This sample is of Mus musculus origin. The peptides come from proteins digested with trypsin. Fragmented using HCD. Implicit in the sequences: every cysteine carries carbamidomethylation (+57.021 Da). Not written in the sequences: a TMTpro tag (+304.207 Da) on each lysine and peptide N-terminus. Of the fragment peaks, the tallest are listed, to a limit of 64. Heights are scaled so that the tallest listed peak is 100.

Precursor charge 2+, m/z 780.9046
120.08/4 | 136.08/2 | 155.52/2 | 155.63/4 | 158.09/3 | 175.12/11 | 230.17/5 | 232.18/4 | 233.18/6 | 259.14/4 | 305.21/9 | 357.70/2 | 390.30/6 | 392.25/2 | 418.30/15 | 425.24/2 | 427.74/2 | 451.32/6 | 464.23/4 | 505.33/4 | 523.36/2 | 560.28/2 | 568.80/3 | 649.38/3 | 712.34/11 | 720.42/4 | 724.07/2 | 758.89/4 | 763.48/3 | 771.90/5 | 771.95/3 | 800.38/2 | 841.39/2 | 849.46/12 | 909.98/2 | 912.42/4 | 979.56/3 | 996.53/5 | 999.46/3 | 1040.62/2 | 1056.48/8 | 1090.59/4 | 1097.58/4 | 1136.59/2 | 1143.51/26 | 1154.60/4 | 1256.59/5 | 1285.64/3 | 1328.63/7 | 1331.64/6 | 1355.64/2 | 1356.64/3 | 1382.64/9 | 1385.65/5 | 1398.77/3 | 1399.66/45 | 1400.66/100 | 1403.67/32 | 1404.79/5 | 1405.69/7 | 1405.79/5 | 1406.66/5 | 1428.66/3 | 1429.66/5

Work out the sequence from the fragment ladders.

From precursor m/z 780.9046 and charge 2+, the neutral mass comes to 1559.795 Da.

Reading the y ions from the C-terminus, with water plus a proton (19.018) as the start:
y1 175.12: +156.10 = R
y 464.23: +289.11 = an unresolved gap
y 712.34: +248.11 = a gap (could be F + T, in either order)
y 841.39: +129.05 = E
y 912.42: +71.03 = A
y 999.46: +87.04 = S
y 1056.48: +57.02 = G
y 1143.51: +87.03 = S
Delta (MH+ - last y): 417.29 = L/I with the terminal +304.21

Starting from a proton (1.007), the b series reads from the N-terminus:
b1 418.30: +417.29 = L/I with the terminal +304.21
b2 505.33: +87.03 = S
b4 649.38: +144.05 = a gap (could be G + S, in either order)
b5 720.42: +71.04 = A
b6 849.46: +129.04 = E
b7 996.53: +147.07 = F
b8 1097.58: +101.05 = T
b9 1154.60: +57.02 = G
b10 1285.64: +131.04 = M
From the end of the b ladder to the whole peptide (MH+, less water): 257.15 = a gap (could be R + T, in either order)

Joining the ladders at b 1285.64 and y 175.12: 101.05 = T

Spectrum assigned to LSGSAEFTGMTR (calc. 1559.794 Da). Caveat: nothing in these steps tells L from I.

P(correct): 0.99
Labelled peaks:
imm. F 120.08
y1-NH3 158.09
y1 175.12
y2-NH3 259.14
tag ion 305.21
a1 390.30
b1 418.30
y4 464.23
b2 505.33
b4 649.38
y6 712.34
b5 720.42
p-H2O++ 771.90
y7 841.39
b6 849.46
y8 912.42
b7 996.53
y9 999.46
y10 1056.48
b8 1097.58
b9-H2O 1136.59
y11 1143.51
b9 1154.60
b10 1285.64